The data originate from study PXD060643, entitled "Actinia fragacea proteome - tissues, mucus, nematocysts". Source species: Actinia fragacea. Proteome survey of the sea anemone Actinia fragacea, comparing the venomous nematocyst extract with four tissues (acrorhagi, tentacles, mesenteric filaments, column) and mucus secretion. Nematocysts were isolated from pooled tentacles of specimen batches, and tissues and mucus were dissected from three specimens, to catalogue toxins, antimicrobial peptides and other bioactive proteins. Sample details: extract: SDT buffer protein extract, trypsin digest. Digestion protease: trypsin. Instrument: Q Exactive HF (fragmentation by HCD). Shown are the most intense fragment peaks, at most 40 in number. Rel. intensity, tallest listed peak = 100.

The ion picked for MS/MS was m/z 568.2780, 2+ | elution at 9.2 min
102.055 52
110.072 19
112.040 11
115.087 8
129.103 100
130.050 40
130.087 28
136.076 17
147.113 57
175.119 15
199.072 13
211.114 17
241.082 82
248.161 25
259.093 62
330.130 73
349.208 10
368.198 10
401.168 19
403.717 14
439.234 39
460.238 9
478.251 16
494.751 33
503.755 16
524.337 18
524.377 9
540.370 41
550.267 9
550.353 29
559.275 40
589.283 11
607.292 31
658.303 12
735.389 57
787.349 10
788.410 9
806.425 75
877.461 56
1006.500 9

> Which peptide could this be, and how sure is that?
(ac)-SEAAKEETTK (99%)

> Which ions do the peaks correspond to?
* 102.055 = a1+
* 129.103 = y1-H2O+
* 130.050 = b1+
* 130.087 = y1-NH3+
* 147.113 = y1+
* 241.082 = b2-H2O+
* 248.161 = y2+
* 259.093 = b2+
* 330.130 = b3+
* 349.208 = y3+
* 368.198 = y6++
* 401.168 = b4+
* 403.717 = y7++
* 439.234 = y8++
* 460.238 = y4-H2O+
* 478.251 = y4+
* 494.751 = y9-H2O++
* 503.755 = y9++
* 559.275 = p-H2O++
* 589.283 = y5-H2O+
* 607.292 = y5+
* 658.303 = b6+
* 735.389 = y6+
* 787.349 = b7+
* 788.410 = y7-H2O+
* 806.425 = y7+
* 877.461 = y8+
* 1006.500 = y9+

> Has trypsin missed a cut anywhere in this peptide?
Missed after K5; count 1.